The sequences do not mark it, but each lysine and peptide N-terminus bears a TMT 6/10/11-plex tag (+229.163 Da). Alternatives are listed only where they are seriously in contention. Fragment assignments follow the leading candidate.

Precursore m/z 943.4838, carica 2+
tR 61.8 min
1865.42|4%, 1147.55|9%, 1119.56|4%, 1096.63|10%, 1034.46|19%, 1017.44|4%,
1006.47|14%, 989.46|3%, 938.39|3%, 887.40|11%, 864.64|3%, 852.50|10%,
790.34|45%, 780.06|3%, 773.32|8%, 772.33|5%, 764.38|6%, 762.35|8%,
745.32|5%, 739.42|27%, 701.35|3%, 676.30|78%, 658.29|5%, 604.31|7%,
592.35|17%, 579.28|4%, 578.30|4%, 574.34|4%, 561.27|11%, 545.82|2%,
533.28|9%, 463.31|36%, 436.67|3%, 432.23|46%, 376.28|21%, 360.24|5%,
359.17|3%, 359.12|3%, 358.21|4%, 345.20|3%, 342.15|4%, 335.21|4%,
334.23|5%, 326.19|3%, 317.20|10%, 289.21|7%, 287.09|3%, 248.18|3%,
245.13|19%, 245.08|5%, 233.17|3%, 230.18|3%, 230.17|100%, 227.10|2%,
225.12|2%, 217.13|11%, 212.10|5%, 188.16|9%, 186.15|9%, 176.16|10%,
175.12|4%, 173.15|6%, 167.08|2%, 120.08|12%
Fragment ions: 376.28 (y1 +K); 463.31 (y2 +S); 592.35 (y3 +E); 739.42 (y4 +F); 852.50 (y5 +I); 1096.63 (y7 +PF); 317.20 (b1 +S); 432.23 (b2 +D); 561.27 (b3 +Q(+0.98)); 676.30 (b4 +D); 790.34 (b5 +N); 887.40 (b6 +P); 1034.46 (b7 +F); 1147.55 (b8 +I); 574.34 (y3-H2O); 658.29 (b4-H2O); 772.33 (b5-H2O); 773.32 (b5-NH3); 1017.44 (b7-NH3); 289.21 (a1); 533.28 (a3); 762.35 (a5); 1006.47 (a7); 1119.56 (a8); 212.10 (int NP); 217.13 (int PF-CO); 245.08 (int DQ(+0.98)); 245.13 (int PF); 358.21 (int PFI); 359.12 (int Q(+0.98)DN); 359.17 (int NPF); 120.08 (Imm-F); 230.17 (whole tag)
Top candidate: SDQ(+0.98)DNPFIFESK, secure, 99%
Modifications: deamidation on Q3
Monoisotopic mass: 1884.9511 Da
Error: +1.0 ppm
Matched intensity: 82%
Bonds covered: 11 of 11
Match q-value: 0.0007
Order not shown by the fragments: none

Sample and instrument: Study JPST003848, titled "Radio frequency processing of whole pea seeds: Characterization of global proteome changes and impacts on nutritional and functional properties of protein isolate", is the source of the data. Sample species: Lathyrus oleraceus subsp. oleraceus. The sample: material: seed protein isolate. Digestion protease: trypsin. Instrument used: Q Exactive. Fragmentation used: HCD.